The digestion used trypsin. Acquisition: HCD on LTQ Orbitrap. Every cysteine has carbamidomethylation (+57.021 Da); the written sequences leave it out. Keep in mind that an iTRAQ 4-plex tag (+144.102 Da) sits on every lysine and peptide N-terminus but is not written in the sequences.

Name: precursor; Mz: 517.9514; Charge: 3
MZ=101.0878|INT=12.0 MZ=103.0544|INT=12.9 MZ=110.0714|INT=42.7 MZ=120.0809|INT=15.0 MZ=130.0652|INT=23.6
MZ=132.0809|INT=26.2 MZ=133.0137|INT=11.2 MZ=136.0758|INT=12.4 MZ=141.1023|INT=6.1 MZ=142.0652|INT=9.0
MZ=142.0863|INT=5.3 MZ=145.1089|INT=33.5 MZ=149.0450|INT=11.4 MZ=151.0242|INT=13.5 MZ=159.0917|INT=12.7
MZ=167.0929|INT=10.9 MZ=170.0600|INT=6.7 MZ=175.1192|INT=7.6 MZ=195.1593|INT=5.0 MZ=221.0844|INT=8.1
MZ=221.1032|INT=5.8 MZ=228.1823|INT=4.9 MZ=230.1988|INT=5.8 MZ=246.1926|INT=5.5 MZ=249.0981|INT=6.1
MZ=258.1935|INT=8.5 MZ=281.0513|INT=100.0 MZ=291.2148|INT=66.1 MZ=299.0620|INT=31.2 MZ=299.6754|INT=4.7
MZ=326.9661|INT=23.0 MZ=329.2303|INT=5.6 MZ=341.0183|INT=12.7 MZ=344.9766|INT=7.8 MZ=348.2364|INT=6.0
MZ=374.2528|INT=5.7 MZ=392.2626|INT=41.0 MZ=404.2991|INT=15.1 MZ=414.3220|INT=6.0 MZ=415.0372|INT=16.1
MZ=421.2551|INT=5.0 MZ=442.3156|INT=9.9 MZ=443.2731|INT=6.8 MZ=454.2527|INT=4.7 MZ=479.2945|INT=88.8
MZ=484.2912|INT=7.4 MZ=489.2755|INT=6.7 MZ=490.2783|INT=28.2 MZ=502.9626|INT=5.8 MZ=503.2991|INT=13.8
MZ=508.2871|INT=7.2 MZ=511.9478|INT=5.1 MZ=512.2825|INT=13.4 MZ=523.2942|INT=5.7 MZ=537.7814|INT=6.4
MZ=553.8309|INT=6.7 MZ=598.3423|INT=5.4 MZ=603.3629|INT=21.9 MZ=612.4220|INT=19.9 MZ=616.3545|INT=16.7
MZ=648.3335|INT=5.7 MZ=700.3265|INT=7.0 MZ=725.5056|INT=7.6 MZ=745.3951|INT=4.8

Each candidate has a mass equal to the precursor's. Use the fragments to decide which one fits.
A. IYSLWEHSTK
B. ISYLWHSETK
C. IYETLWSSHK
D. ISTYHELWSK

Select A (IYSLWEHSTK). Matching b and y ions: 8 for A, 5 for B, 3 for C and 2 for D.

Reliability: 0.99
Peak labels: 291.2148 (y1+), 392.2626 (y2+), 479.2945 (y3+), 616.3545 (y4+), 745.3951 (y5+), 258.1935 (b1+), 421.2551 (b2+), 508.2871 (b3+), 374.2528 (y2-H2O+), 598.3423 (y4-H2O+), 299.6754 (y4-H2O++), 490.2783 (b3-H2O+), 603.3629 (b4-H2O+), 230.1988 (a1+), 511.9478 (precursor-H2O+++), 110.0714 (imm(H)), 136.0758 (imm(Y)), 159.0917 (imm(W)), 145.1089 (tag ion)